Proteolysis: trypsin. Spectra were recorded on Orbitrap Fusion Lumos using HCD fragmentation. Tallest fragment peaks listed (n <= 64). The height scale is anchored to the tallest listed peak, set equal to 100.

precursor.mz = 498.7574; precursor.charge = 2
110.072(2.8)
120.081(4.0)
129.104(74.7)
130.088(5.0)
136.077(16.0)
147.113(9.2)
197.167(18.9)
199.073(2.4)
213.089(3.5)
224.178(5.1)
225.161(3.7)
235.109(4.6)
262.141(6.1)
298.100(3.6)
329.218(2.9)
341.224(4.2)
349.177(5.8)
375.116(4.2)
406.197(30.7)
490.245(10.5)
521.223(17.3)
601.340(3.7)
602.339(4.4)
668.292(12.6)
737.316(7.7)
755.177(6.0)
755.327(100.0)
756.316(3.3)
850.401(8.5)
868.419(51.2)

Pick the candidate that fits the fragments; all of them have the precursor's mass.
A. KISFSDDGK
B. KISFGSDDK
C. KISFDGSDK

The answer is KISFDGSDK, option C. Matched b and y fragment ions: 7 for A, 8 for B and 10 for C.

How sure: 99%
Peak annotations: 120.081 imm. F | 129.104 y_1-18 | 130.088 y_1-17 | 147.113 y_1 | 224.178 b_2-18 | 225.161 b_2-17 | 235.109 internal-SF | 262.141 y_2 | 329.218 b_3 | 349.177 y_3 | 375.116 internal-DGSD | 406.197 y_4 | 490.245 precursor-17(2+) | 521.223 y_5 | 668.292 y_6 | 737.316 y_7-18 | 755.327 y_7 | 850.401 b_8 | 868.419 y_8